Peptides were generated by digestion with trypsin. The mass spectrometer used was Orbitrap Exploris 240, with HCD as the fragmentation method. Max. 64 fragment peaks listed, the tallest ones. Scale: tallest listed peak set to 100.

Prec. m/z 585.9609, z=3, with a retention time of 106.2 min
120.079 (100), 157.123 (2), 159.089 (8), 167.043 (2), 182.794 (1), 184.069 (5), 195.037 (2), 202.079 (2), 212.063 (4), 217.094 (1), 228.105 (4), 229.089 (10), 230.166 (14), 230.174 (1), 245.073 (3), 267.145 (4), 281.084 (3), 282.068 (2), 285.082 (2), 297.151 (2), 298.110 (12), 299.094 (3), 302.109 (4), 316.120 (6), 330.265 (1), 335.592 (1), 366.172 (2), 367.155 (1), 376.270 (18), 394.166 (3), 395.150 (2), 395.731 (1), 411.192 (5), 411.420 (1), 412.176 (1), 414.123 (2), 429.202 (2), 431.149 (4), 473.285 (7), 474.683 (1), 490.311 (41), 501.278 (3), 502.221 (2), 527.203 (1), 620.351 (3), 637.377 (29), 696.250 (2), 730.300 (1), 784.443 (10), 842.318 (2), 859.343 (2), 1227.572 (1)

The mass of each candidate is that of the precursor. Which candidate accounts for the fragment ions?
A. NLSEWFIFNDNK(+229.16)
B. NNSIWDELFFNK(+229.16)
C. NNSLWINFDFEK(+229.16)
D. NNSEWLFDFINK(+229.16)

The answer is B. Count the b and y ions that match: 2 for A, 8 for B, 4 for C and 4 for D.

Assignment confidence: confident
Labelled peaks:
* 376.270 = y1+
* 490.311 = y2+
* 637.377 = y3+
* 784.443 = y4+
* 229.089 = b2+
* 316.120 = b3+
* 429.202 = b4+
* 730.300 = b6+
* 859.343 = b7+
* 473.285 = y2-NH3+
* 620.351 = y3-NH3+
* 212.063 = b2-NH3+
* 298.110 = b3-H2O+
* 299.094 = b3-NH3+
* 411.192 = b4-H2O+
* 412.176 = b4-NH3+
* 842.318 = b7-NH3+
* 184.069 = internal NS-H2O
* 202.079 = internal NS
* 245.073 = internal DE
* 302.109 = internal WD
* 431.149 = internal WDE
* 502.221 = internal SIWD
* 120.079 = F immonium
* 159.089 = W immonium
* 230.166 = intact tag